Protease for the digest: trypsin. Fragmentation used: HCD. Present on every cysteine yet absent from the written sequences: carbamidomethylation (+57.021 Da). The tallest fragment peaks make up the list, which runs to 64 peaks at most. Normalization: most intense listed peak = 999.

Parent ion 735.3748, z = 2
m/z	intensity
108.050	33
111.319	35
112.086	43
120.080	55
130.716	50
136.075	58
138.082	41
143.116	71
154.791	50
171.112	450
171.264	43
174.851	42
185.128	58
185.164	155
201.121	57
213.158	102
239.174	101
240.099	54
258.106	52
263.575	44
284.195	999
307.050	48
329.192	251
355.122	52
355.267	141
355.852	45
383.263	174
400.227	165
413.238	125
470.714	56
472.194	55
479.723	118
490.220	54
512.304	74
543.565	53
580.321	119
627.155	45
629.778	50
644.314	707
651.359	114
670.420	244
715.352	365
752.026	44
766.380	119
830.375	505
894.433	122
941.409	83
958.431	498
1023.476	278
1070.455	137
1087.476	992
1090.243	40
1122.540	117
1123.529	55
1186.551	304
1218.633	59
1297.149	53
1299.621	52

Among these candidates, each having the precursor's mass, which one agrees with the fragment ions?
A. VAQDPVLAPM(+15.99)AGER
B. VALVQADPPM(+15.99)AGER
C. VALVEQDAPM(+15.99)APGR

Best fit: C
The matched b and y ions number 2 for A, 6 for B and 14 for C.

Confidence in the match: almost certain, 99%
Peak labels: 112.09 = R-NH3 immonium, 143.12 = a2, 171.11 = b2, 185.13 = int(AL), 185.16 = int(LV-CO), 213.16 = int(LV), 258.11 = int(EQ), 284.20 = b3, 329.19 = y3, 355.27 = a4, 383.26 = b4, 400.23 = y4, 413.24 = int(ALVE), 470.71 = y9-H2O++, 479.72 = y9++, 512.30 = b5, 580.32 = y6-CH4SO, 644.31 = y6, 715.35 = y7, 766.38 = y8-CH4SO, 830.38 = y8, 894.43 = y9-CH4SO, 941.41 = y9-NH3, 958.43 = y9, 1023.48 = y10-CH4SO, 1070.46 = y10-NH3, 1087.48 = y10, 1122.54 = y11-CH4SO, 1123.53 = b11-H2O, 1186.55 = y11, 1299.62 = y12